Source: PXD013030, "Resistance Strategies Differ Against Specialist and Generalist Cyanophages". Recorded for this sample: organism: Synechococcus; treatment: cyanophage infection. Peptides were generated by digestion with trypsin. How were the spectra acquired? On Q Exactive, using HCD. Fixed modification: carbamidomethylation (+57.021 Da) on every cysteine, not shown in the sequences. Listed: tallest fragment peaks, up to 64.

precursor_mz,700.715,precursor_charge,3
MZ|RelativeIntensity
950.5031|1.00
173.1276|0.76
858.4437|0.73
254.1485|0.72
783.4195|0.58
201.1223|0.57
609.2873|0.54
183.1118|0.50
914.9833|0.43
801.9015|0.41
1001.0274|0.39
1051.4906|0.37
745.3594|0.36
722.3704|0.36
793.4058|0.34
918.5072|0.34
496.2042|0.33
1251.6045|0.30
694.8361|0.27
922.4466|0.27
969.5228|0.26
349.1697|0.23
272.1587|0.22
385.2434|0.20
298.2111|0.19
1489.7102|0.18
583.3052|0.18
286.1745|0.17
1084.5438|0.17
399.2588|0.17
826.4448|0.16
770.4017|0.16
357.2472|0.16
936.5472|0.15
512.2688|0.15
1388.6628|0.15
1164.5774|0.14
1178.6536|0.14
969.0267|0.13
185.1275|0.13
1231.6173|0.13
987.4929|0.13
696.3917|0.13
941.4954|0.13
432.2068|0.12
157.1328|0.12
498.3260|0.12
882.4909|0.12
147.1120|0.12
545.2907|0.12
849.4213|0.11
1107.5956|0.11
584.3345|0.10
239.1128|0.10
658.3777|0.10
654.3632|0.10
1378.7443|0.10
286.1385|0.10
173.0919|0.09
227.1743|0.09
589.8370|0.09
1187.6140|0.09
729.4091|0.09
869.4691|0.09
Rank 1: VTALLITHSIEEALLM(+15.99)SDK (prob. 99%)
Mods: oxidation on M16
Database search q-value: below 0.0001
Order not fixed by the main ion series: S17-D18
Assignments: y17^2 (950.50); a2 (173.13); y15^2 (858.44); b3-H2O (254.15); b2 (201.12); y5 (609.29); b2-H2O (183.11); y16^2 (914.98); y14^2 (801.90); y18^2 (1001.03); y9 (1051.49); y13^2 (745.36); y6 (722.37); y7 (793.41); y17-CH4SO^2 (918.51); y4 (496.20); y11 (1251.60); y12^2 (694.84); y8 (922.45); y18-CH4SO^2+i (969.52); y3 (349.17); b3 (272.16); b4 (385.24); internal-ALL (298.21); y13 (1489.71); internal-TAL (286.17); internal-TALL (399.26); y15-CH4SO^2 (826.44); a4 (357.25); b9 (936.55); y12 (1388.66); y10 (1164.58); y18-CH4SO^2 (969.03); internal-AL (185.13); y9-CH4SO (987.49); y17-H2O^2 (941.50); y4-CH4SO (432.21); internal-AL-CO (157.13); b5 (498.33); y1 (147.11); y5-CH4SO (545.29); internal-TH (239.11); y6-CH4SO (658.38); b12^2 (654.36); b13 (1378.74); internal-TA (173.09); internal-LL (227.17); b11^2 (589.84); y11-CH4SO (1187.61); y7-CH4SO (729.41)